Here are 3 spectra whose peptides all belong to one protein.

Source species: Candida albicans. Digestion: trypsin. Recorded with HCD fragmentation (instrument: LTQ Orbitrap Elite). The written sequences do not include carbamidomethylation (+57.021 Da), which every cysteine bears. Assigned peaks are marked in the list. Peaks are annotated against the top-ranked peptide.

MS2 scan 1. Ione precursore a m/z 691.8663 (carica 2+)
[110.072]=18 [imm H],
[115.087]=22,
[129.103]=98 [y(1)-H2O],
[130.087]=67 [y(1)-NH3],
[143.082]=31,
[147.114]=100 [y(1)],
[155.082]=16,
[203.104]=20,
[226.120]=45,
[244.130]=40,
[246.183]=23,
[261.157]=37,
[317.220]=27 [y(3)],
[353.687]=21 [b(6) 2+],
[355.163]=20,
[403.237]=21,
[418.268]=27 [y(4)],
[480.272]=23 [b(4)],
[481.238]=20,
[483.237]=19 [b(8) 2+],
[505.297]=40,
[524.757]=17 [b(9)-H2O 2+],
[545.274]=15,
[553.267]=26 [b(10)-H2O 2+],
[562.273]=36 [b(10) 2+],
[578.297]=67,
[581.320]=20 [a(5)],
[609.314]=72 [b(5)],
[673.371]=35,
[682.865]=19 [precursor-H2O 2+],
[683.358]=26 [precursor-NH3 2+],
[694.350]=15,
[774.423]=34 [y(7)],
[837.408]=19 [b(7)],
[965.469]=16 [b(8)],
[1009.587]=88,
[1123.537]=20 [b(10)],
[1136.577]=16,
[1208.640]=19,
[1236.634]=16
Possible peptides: {"RSVHEPMQTGLK": "99%"}

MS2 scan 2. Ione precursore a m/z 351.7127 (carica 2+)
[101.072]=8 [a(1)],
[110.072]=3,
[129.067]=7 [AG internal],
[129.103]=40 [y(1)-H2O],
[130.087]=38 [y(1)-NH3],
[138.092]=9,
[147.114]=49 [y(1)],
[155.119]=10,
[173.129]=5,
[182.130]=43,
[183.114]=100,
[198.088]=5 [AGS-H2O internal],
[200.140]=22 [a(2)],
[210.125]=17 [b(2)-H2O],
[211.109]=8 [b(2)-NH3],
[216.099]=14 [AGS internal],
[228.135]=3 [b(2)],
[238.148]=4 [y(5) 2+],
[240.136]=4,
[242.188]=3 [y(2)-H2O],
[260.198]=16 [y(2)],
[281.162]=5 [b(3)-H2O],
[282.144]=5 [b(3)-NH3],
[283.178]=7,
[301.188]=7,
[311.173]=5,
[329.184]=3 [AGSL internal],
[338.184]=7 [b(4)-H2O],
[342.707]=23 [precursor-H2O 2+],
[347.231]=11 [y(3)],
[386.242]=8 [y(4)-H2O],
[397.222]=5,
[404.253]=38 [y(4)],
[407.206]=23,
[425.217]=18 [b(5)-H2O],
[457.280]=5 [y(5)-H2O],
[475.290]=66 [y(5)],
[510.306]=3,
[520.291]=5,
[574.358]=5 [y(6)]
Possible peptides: {"QVAGSLK": "99%"}

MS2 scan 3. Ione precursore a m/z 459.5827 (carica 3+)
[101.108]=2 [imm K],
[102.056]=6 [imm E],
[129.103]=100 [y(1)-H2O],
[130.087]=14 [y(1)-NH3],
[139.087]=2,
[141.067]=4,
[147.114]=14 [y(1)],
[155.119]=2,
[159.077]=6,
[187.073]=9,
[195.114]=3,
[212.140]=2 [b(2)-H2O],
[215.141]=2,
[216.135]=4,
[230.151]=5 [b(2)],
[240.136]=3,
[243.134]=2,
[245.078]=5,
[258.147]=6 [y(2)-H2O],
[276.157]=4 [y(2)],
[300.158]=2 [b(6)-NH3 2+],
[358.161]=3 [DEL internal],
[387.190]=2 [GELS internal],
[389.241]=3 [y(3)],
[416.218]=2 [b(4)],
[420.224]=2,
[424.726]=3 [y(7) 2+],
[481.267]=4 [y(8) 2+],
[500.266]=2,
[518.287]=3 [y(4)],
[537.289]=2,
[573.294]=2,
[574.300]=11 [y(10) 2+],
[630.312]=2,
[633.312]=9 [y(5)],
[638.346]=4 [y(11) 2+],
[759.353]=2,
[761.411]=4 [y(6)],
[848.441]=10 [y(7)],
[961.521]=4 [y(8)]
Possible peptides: {"TKGELSKDELEK": "99%"}

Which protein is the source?
ATP synthase subunit alpha (ATP1, A0A1D8PDC4).

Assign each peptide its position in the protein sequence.
RSVHEPMQTGLK (178-189), QVAGSLK (423-429), TKGELSKDELEK (523-534).

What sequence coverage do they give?
Residue count: 31 covered of 546 total (6%).